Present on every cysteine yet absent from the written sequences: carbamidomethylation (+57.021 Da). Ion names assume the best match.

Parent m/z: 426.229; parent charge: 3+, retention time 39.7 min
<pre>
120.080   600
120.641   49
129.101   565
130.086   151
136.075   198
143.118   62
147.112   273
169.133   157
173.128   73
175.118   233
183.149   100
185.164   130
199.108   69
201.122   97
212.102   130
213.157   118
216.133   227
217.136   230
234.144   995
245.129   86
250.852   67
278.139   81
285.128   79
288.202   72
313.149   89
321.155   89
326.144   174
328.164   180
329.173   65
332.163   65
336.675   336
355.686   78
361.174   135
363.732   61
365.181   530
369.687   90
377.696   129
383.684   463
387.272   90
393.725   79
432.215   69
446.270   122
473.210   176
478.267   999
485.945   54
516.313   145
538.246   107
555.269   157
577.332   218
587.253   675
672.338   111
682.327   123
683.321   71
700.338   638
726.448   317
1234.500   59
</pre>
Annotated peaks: immonium F 120.08, y_1-18 129.10, y_1-17 130.09, y_1 147.11, internal LV-28 185.16, internal LV 213.16, y_2-18 216.13, internal LM-28 217.14, y_2 234.14, internal LM 245.13, b_5-18(2+) 285.13, b_3 326.14, internal LMS 332.16, y_3 365.18, y_7-18(2+) 393.73, b_4 473.21, y_4 478.27, y_5 577.33, b_5 587.25, a_6 672.34, b_6-18 682.33, b_6 700.34
Hits:
* STHFNLVLMSK 99%
Modifications: none; Chemical formula: C57H93N15O16S; Explained intensity: 63%; Bonds covered: 8 of 10; Protein: Mitochondrial import receptor subunit tomm-70 (tomm-70, Q02335); Order taken from the database: S1-H3

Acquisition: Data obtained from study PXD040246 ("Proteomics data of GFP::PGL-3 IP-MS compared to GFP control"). Sample source (organism): Caenorhabditis elegans. Recorded for this sample: material: embryos; treatment: heat stress (26 °C); extract: GFP-Trap immunoprecipitation. Protease: trypsin. MS2 spectra: HCD, acquired on Orbitrap Exploris 480.